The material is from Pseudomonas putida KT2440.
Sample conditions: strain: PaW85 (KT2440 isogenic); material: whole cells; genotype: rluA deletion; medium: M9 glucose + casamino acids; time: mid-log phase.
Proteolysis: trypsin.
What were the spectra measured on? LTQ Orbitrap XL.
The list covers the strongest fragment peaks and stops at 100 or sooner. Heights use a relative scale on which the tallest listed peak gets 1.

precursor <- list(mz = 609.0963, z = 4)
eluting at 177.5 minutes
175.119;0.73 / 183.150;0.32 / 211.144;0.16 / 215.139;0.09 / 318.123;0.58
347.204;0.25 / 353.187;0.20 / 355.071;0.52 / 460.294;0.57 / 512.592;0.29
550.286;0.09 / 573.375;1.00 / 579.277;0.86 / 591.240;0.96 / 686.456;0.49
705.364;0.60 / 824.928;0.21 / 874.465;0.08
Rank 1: LPLTVTLHGQSHSYNVLLLATR
Conf.: probable, 90%
Modified residues: none; Formula: C110H181N31O31; Calculated mass: 2432.3540 Da; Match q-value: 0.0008; Source protein: Lipid/polyisoprenoid-binding YceI-like domain-containing protein (PP_0891, Q88PF9); Residues: 118-139
Fragment annotation: 175.12 (y1), 347.20 (y3), 460.29 (y4), 573.38 (y5), 686.46 (y6), 211.14 (b2), 824.93 (b15^2+), 550.29 (b15^3+), 874.47 (b16^2+), 183.15 (a2), 215.14 (internal LT)